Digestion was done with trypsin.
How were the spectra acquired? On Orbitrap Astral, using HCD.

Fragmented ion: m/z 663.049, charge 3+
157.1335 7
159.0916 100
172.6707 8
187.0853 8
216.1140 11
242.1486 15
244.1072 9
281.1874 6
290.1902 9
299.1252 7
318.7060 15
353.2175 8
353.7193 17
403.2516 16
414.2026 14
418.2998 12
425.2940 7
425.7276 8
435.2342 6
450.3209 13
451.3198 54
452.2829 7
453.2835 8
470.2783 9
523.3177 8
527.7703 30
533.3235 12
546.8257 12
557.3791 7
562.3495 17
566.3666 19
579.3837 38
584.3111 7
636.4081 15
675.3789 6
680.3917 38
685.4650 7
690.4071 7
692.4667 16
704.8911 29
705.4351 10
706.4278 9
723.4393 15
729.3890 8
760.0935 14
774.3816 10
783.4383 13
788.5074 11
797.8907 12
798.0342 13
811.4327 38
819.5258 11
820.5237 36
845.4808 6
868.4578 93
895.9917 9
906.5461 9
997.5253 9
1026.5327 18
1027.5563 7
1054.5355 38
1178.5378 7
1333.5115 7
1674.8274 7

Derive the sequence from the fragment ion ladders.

The neutral mass is 1986.125 Da for the 3+ precursor at m/z 663.049.

y ions, from the C-terminus, starting at water plus a proton (19.018):
y1 451.3198: +432.3020 = K(+304.21)
y2 579.3837: +128.0639 = Q
y3 692.4667: +113.0830 = L/I
y? 820.5237: +128.0570 = a gap (could be Q, or A + G, in either order)
MH+ minus the last y ion: 1166.61 = a gap of unknown composition

For the b series, read from the N-terminus and start from a proton (1.007):
b1 418.2998: +417.2925 = L/I with the terminal +304.21
b2 533.3235: +115.0237 = D
b3 680.3917: +147.0682 = F
b4 811.4327: +131.0410 = M
b5 868.4578: +57.0251 = G
b6 1054.5355: +186.0777 = W

b 1054.5355 plus y 820.5237 differs from the neutral mass plus two protons by 113.08 = L/I

Combined: [TMTpro]-LDFMGWL(128.0570 Da)LQK[TMTpro]. These steps give only the mass of each gap. I and L are not distinguished.

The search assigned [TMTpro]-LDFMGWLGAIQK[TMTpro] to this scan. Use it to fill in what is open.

- GA: calculated 128.059, observed 128.0570
The whole peptide comes to 1986.126 Da, against 1986.125 measured.

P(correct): 99%
Assigned peaks: 159.0916 -> W immonium, 216.1140 -> int(GW-CO), 242.1486 -> int(IQ), 244.1072 -> int(GW), 290.1902 -> y2^2+, 418.2998 -> b1, 451.3198 -> y1, 533.3235 -> b2, 562.3495 -> y2-NH3, 579.3837 -> y2, 680.3917 -> b3, 692.4667 -> y3, 783.4383 -> a4, 811.4327 -> b4, 820.5237 -> y5, 868.4578 -> b5, 1054.5355 -> b6